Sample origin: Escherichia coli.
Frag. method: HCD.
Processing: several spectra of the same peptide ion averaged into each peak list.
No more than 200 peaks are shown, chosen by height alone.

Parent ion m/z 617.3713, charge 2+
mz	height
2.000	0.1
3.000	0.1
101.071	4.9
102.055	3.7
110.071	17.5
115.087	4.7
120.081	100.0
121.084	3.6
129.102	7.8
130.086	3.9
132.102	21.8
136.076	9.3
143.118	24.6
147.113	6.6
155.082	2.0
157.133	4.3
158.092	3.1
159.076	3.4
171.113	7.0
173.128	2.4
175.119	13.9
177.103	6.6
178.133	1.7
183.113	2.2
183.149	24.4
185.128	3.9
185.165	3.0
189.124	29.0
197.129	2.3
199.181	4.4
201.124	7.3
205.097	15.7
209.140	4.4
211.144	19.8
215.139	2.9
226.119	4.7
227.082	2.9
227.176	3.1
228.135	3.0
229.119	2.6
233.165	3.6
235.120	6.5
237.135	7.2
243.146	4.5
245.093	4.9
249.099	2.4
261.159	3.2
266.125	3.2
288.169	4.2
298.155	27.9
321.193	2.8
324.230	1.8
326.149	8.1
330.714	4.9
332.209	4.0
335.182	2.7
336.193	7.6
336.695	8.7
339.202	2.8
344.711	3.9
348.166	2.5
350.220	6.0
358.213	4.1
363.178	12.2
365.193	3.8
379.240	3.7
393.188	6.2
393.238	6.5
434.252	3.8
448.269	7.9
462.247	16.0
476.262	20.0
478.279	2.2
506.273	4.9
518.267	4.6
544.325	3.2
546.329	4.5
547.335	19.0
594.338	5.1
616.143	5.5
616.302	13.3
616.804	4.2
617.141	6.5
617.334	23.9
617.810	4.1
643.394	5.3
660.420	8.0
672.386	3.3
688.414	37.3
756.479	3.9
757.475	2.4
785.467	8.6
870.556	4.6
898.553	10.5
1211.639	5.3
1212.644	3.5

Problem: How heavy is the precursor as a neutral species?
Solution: With 1.00728 as the proton mass, (m/z − 1.00728) × 2 = 1232.728 Da.

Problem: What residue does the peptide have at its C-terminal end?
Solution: Leucine or isoleucine, symbol L/I.

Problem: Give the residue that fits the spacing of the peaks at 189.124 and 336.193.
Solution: Observed difference: 147.069. Matching residue: phenylalanine (F). Residue mass: 147.068.

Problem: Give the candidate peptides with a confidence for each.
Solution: LPQHVLPLFGL
Match probability: 0.99

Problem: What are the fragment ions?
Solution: y1 = 132.102, y2 = 189.124, y3 = 336.193, y5 = 546.329, b2 = 211.144, b3 = 339.202, b4 = 476.262, b5(2+) = 288.169, b6 = 688.414, b6(2+) = 344.711, b7 = 785.467, b7(2+) = 393.238, b8 = 898.553, y2-18 = 171.113, b3-18 = 321.193, a2 = 183.149, a4 = 448.269, a6 = 660.420, a7 = 757.475, a8 = 870.556, int FG-28 = 177.103, int FG = 205.097, int HV-28 = 209.140, int PQ = 226.119, int LF-28 = 233.165, int HV = 237.135, int LF = 261.159, int QH = 266.125, int LPL = 324.230, int HVL = 350.220, int PLF = 358.213, int PQH = 363.178, int QHV = 365.193, int PQHV = 462.247, int QHVL = 478.279, int PQHVLP = 672.386, immonium Q = 101.071, immonium H = 110.071, immonium F = 120.081, immonium F M+1 = 121.084